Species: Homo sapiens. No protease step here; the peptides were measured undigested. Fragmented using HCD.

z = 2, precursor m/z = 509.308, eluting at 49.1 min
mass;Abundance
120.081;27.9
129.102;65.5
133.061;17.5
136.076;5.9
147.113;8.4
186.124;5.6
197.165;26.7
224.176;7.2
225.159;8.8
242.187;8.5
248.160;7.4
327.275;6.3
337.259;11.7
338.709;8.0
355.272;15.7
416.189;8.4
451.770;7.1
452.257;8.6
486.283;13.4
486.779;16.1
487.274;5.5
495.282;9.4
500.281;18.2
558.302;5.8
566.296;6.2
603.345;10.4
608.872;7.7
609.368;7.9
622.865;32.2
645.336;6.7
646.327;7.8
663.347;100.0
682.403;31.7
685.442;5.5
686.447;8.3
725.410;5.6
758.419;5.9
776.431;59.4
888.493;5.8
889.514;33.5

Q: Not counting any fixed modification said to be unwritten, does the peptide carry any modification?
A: None to report.

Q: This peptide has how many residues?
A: A total of 9 residues.

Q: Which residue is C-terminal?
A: Lysine, K.

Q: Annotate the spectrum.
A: 147.11 (y1 +K); 248.16 (y2 +T); 452.26 (y4 +GF); 566.30 (y5 +N); 663.35 (y6 +P); 776.43 (y7 +L); 889.51 (y8 +L); 242.19 (b2 +KL); 355.27 (b3 +L); 129.10 (y1-H2O); 645.34 (y6-H2O); 646.33 (y6-NH3); 758.42 (y7-H2O); 224.18 (b2-H2O); 225.16 (b2-NH3); 337.26 (b3-H2O); 327.28 (a3); 120.08 (imm(F))

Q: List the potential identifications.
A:
* KLLPNGFTK (0.99)

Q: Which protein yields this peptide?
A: Box C/D snoRNA protein 1 (ZNHIT6, Q9NWK9), residues 321 to 329.